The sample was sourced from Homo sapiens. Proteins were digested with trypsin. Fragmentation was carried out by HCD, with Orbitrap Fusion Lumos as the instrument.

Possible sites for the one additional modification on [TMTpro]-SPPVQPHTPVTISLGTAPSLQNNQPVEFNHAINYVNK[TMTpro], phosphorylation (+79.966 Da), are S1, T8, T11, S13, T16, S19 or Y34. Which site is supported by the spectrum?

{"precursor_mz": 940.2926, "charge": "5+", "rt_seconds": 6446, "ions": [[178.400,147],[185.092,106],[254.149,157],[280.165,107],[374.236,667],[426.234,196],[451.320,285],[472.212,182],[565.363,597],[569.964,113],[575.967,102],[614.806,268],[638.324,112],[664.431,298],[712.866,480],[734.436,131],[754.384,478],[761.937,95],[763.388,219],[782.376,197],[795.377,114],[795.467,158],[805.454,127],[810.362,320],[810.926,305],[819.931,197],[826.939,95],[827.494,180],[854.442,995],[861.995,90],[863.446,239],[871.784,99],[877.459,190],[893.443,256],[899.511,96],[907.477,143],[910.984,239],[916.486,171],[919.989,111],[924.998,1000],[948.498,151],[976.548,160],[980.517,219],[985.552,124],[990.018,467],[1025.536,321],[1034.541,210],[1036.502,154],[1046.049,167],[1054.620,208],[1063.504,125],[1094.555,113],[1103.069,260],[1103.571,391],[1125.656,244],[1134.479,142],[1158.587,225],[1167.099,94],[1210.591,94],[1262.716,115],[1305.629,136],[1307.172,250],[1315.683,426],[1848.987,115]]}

The site is S1: [TMTpro]-S[Phospho]PPVQPHTPVTISLGTAPSLQNNQPVEFNHAINYVNK[TMTpro]. Checked against b1 at 472.212 and b5 at 893.443: S1 fits, no fit for T8. There is a fit between b8++ at 614.806, b10++ at 712.866 and b5 at 893.443 and S1, and none between b8++ at 614.806, b10++ at 712.866 and b5 at 893.443 and T11. Ion evidence (b8++ at 614.806, b10++ at 712.866 and b5 at 893.443) fits S1, not S13.

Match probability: 99%
Annotation: int(PS) = 185.092, int(PSLQ) = 426.234, y1 = 451.320, b1 = 472.212, y2 = 565.363, b8++ = 614.806, a3 = 638.324, y3 = 664.431, b10++ = 712.866, b11-H2O++ = 754.384, b11++ = 763.388, b5-H3PO4 = 795.467, b12-H2O++ = 810.926, b12++ = 819.931, y11++ = 826.939, y4 = 827.494, b13-H2O++ = 854.442, b13++ = 863.446, y20+++ = 877.459, b5 = 893.443, b15-H3PO4++ = 899.511, b14-H2O++ = 910.984, y13-NH3++ = 916.486, b14++ = 919.989, y13++ = 924.998, b15++ = 948.498, y14-NH3++ = 980.517, b17-H3PO4++ = 985.552, b16-H2O++ = 990.018, b17-H2O++ = 1025.536, b17++ = 1034.541, y15++ = 1046.049, y6 = 1054.620, y16-NH3++ = 1094.555, y16++ = 1103.069, y16++ iso1 = 1103.571, y7 = 1125.656, y17-NH3++ = 1158.587, y17++ = 1167.099, b8-H2O = 1210.591, y8 = 1262.716, y20-NH3++ = 1307.172, y20++ = 1315.683, y13 = 1848.987